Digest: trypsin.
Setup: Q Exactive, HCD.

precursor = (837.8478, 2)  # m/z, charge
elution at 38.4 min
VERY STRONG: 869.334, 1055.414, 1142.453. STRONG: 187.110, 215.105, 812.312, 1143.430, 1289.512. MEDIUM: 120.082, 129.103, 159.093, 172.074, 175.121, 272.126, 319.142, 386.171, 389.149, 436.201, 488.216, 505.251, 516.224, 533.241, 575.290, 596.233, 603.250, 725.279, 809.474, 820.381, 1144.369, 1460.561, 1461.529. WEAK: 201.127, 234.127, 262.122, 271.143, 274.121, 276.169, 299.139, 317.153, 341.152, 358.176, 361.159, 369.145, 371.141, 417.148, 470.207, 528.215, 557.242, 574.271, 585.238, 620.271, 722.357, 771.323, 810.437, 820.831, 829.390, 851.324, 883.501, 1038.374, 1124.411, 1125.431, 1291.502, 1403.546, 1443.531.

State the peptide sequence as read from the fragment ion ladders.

The precursor ion at m/z 837.8478 carries charge 2+, so its neutral mass is 1673.681 Da.

y ions in order from the C-terminus, measured from water plus a proton (19.018):
y1 175.121: +156.103 = R
y2 276.169: +101.048 = T
y3 436.201: +160.032 = C(+57.02)
y4 596.233: +160.032 = C(+57.02)
y5 725.279: +129.046 = E
y6 812.312: +87.033 = S
y7 869.334: +57.022 = G
y8 1055.414: +186.080 = W
y9 1142.453: +87.039 = S
y10 1289.512: +147.059 = F
y11 1403.546: +114.034 = N
From the final y ion to the whole peptide (MH+): 271.14 = a gap, perhaps D + R

The b ladder begins at 1.007 (a proton) and is read from the N-terminus:
b2 215.105: +214.098 = a gap, perhaps D + V
b3 272.126: +57.021 = G
b4 386.171: +114.045 = N
b5 533.241: +147.070 = F
b6 620.271: +87.030 = S

From these steps alone: [gap 214.098]GNFSWGSEC(cam)C(cam)TR.

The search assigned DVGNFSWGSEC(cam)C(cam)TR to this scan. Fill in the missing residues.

214.098 Da is DV, whose residues add up to 214.095.
Whole peptide: calculated 1673.656 Da, measured 1673.681.

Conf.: 99%
Matched peaks: 175.121 is y1 +R; 276.169 is y2 +T; 436.201 is y3 +C(cam); 596.233 is y4 +C(cam); 725.279 is y5 +E; 812.312 is y6 +S; 869.334 is y7 +G; 1055.414 is y8 +W; 528.215 is y8++; 1142.453 is y9 +S; 1289.512 is y10 +F; 1403.546 is y11 +N; 215.105 is b2 +DV; 272.126 is b3 +G; 386.171 is b4 +N; 533.241 is b5 +F; 620.271 is b6 +S; 851.324 is y7-H2O; 1038.374 is y8-NH3; 1125.431 is y9-NH3; 771.323 is y13-H2O++; 369.145 is b4-NH3; 603.250 is b6-NH3; 187.110 is a2; 358.176 is a4; 172.074 is GN internal; 234.127 is NF-CO internal; 262.122 is NF internal; 271.143 is VGN internal; 274.121 is SW internal; 319.142 is GNF internal; 120.082 is immonium F; 159.093 is immonium W